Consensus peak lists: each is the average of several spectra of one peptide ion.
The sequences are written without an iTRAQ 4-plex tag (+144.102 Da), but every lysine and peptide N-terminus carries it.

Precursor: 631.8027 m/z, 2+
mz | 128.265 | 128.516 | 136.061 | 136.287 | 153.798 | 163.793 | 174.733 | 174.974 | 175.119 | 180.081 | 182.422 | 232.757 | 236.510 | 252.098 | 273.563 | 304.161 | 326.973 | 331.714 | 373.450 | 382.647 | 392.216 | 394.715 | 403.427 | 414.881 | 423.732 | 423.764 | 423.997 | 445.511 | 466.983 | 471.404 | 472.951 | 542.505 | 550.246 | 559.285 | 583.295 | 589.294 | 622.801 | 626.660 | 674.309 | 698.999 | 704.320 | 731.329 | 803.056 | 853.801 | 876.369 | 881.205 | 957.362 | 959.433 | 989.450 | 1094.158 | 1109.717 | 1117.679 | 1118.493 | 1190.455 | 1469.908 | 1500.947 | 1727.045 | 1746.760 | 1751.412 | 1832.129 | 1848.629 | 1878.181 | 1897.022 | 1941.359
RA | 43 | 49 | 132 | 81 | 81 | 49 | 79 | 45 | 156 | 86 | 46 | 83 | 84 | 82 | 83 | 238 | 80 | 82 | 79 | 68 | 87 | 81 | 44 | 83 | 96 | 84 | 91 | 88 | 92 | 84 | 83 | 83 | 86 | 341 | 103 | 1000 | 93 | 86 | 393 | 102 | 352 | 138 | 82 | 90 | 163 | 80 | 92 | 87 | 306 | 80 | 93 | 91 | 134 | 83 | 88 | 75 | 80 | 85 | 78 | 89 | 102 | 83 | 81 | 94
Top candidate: ELGDDGVEER
Certainty: confident, 99%
Modifications: only the fixed ones | Elemental formula: C48[13C]3H83N14[15N]O22 | Calculated mass: 1261.5908 Da | Cleavages seen: 7 of 9 | Residues the ladder does not order: G3-D4, V7-E8
Annotation:
175.12  y1
304.16  y2
589.29  y5
704.32  y6
876.37  y8
989.45  y9
559.29  b4
674.31  b5
731.33  b6
959.43  b8
622.80  precursor-H2O^2+

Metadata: Species of origin: Plasmodium falciparum. The experiment used HCD for fragmentation.